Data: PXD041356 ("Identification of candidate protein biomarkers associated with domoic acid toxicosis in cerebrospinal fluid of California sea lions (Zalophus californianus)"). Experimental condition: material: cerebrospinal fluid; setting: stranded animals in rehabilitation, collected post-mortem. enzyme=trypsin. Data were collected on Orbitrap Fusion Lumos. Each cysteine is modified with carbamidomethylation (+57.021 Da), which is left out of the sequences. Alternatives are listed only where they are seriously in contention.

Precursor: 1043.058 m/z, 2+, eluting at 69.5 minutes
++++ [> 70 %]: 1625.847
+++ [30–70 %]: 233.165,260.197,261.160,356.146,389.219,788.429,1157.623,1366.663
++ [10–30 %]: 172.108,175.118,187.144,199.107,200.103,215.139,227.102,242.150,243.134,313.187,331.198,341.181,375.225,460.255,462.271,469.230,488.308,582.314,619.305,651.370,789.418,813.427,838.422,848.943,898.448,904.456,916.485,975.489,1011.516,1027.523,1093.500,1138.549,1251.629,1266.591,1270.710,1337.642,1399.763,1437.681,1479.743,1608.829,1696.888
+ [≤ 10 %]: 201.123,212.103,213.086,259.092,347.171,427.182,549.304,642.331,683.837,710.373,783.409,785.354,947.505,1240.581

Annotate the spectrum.
1625.847 is y13, 389.219 is b3, 233.165 is a2, 788.429 is y6, 261.160 is b2, 356.146 is int. PEE, 260.197 is y2, 1157.623 is y9, 1696.888 is y14, 813.427 is y13++, 227.102 is int. PE, 1270.710 is y10, 469.230 is int. PEEL, 375.225 is y3, 200.103 is int. QA, 242.150 is int. LQ, 651.370 is y5, 172.108 is int. QA-CO, 460.255 is b4, 1027.523 is y8-NH3, 1399.763 is y11, 916.485 is y7, 904.456 is b15-H2O++, 215.139 is int. EL-CO, 848.943 is y14++, 313.187 is int. LQA, 582.314 is int. PEELL, 1608.829 is y13-NH3, 243.134 is int. EL, 488.308 is y4, 199.107 is int. PE-CO, 710.373 is int. PEELLQ, 427.182 is int. APEE, 259.092 is int. EE

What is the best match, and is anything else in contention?
FLQAPEELLQQHYLDLK (near certain)

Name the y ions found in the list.
y2, y3, y4, y5, y6, y7, y9, y10, y11, y13 and y14.

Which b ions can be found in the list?
b2, b3 and b4.

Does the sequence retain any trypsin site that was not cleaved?
None.